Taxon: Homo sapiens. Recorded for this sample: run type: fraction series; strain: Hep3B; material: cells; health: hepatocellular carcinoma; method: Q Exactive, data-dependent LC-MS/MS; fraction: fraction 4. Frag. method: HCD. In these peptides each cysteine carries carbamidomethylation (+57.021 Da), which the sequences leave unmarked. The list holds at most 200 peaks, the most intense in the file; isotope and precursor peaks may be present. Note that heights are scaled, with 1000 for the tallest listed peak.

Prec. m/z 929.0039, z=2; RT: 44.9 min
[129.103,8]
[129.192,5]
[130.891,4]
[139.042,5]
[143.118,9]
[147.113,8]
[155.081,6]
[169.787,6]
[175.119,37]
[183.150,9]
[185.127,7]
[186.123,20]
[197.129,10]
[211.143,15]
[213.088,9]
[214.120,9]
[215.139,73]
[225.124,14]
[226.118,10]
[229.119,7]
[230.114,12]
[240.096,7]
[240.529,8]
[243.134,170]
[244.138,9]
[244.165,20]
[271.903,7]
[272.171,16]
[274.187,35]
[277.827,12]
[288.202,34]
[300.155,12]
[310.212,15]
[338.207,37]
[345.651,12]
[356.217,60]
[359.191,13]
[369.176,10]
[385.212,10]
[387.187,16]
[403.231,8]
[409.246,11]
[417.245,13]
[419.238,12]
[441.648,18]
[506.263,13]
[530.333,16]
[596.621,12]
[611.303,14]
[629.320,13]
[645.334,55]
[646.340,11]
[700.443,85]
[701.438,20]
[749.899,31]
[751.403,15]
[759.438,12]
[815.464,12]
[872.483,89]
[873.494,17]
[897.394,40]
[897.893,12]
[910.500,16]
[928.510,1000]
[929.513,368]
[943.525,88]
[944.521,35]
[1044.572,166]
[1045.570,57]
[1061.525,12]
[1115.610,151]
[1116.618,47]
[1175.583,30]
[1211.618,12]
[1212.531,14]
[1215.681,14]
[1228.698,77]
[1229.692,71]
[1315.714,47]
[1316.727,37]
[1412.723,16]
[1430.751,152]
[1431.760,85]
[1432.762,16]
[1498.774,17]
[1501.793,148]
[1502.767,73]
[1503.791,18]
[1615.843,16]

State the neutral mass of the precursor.
Subtract 1.00728 from the m/z and multiply the result by 2: 1855.993 Da.

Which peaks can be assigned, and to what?
175.12 y1, 185.13 int(IA), 215.14 a2, 225.12 b2-18, 230.11 int(TAG), 243.13 b2, 244.14 b2 isotope, 288.20 y2, 300.16 int(IAN(+0.98)), 338.21 b3-18, 356.22 b3, 387.19 int(IAN(+0.98)S), 409.25 b4-18, 417.25 y3, 530.33 y4, 611.30 b6-18, 629.32 b6, 700.44 y6, 751.40 y15^2+, 815.46 y7, 872.48 y8, 873.49 y8 isotope, 943.53 y9, 944.52 y9 isotope, 1044.57 y10, 1045.57 y10 isotope, 1115.61 y11, 1116.62 y11 isotope, 1228.70 y12, 1229.69 y12 isotope, 1315.71 y13, 1316.73 y13 isotope, 1412.72 y14-18, 1430.75 y14, 1431.76 y14 isotope, 1432.76 y14 2nd isotope, 1501.79 y15

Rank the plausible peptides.
ELIAN(+0.98)SLATAGDGLIELR (99%)

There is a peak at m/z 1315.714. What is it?
The signal at m/z 1315.714 corresponds to y13, namely the last 13 residues (SLATAGDGLIELR), charge 1+.